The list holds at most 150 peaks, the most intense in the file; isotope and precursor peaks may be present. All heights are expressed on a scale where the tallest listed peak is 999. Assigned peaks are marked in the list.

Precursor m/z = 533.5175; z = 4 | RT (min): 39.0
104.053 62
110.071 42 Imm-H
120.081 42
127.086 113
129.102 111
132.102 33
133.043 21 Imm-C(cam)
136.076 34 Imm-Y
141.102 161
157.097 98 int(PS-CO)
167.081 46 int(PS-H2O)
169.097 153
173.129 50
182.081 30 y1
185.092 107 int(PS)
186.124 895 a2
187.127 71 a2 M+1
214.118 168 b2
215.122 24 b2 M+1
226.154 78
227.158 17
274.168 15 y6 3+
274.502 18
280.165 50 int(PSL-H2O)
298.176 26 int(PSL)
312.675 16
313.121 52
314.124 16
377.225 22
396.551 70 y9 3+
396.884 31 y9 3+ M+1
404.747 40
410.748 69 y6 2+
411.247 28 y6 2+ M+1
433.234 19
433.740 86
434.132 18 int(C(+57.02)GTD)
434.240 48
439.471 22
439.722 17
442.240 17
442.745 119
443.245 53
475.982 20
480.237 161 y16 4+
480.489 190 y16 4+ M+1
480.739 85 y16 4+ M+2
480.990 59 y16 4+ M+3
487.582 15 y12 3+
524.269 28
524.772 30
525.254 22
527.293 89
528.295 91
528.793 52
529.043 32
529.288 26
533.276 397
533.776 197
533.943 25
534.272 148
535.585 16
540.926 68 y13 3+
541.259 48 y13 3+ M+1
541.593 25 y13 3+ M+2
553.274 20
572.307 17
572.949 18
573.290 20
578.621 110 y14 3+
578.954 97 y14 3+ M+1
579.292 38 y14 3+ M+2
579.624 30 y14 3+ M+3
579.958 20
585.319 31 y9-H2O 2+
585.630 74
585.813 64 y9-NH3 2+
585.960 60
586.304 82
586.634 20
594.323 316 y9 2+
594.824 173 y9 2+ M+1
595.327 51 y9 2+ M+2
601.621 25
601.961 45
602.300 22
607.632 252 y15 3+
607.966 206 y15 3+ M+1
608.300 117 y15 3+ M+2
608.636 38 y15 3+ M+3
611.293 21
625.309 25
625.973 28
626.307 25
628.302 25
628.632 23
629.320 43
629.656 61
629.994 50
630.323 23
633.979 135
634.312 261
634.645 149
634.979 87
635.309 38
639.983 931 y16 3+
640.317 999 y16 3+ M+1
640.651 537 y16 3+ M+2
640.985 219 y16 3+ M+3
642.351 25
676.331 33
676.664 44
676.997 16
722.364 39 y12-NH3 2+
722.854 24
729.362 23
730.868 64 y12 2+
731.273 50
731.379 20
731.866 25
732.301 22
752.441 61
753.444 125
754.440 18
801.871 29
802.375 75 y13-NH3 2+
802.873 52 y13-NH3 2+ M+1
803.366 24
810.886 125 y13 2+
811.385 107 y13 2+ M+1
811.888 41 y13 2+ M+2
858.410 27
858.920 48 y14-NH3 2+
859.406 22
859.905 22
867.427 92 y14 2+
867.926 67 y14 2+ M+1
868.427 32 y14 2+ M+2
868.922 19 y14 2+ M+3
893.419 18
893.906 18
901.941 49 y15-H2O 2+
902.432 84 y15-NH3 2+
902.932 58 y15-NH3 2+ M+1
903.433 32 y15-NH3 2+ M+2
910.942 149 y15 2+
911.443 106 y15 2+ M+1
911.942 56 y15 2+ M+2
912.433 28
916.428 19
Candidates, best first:
1. NVPSLC(+57.02)GTDHTERRGRIY | 90%
Elemental formula: C88H143N31O29S | Matched intensity: 63% | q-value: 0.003 | Source protein: Protein kinase C beta type (PRKCB, P05771) | Precursor neutral mass: 2130.041 Da | Order not fixed by the main ion series: N1-V2, G7-D9, H10-E12, R13-I17

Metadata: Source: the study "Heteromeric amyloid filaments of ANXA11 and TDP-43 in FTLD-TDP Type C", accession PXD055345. The origin of the sample is Homo sapiens. Sample conditions: material: prefrontal cortex, sarkosyl-insoluble filament extract; clinical group: FTLD-TDP type C; extract: sarkosyl-insoluble, chymotrypsin digest; fraction: 3. Cleaved with chymotrypsin. Recorded with HCD fragmentation (instrument: Q Exactive Plus).